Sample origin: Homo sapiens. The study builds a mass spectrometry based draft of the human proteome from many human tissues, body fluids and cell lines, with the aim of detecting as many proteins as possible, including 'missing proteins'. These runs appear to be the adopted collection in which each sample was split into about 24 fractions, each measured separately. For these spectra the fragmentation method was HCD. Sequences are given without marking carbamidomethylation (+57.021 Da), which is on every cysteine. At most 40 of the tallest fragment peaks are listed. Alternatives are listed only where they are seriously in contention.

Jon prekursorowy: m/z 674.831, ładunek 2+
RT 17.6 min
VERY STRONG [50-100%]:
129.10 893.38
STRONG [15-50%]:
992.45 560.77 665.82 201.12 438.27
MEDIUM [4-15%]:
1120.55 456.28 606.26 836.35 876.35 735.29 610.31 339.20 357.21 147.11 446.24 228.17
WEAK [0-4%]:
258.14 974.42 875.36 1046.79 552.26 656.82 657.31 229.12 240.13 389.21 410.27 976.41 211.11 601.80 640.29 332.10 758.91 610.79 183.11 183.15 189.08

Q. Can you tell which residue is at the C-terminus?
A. K, lysine.

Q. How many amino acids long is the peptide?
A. The peptide is 12 residues long.

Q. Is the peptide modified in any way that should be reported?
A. No, none to report.

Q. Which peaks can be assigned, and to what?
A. 147.11 y1 +K | 389.21 y3 +NQ | 446.24 y4 +G | 606.26 y5 +C | 836.35 y7 +TE | 893.38 y8 +G | 992.45 y9 +V | 1120.55 y10 +K | 560.77 y10++ | 610.31 y11++ +V | 229.12 b2 +EV | 357.21 b3 +K | 456.28 b4 +V | 129.10 y1-H2O | 258.14 y2-NH3 | 875.36 y8-H2O | 876.35 y8-NH3 | 974.42 y9-H2O | 552.26 y10-NH3++ | 601.80 y11-NH3++ | 211.11 b2-H2O | 339.20 b3-H2O | 438.27 b4-H2O | 201.12 a2 | 665.82 precursor-H2O++ | 228.17 int. VK | 332.10 int. CGN

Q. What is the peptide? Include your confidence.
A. EVKVGTECGNQK (0.99)

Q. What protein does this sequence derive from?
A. Filamin-A (FLNA, P21333), residues 567 to 578.

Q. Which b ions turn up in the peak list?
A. b2, b3 and b4.

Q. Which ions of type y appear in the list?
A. y1, y3, y4, y5, y7, y8, y9, y10 and y11.

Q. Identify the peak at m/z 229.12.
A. That peak, m/z 229.12, is b2: the first 2 residues (EV), charge 1+.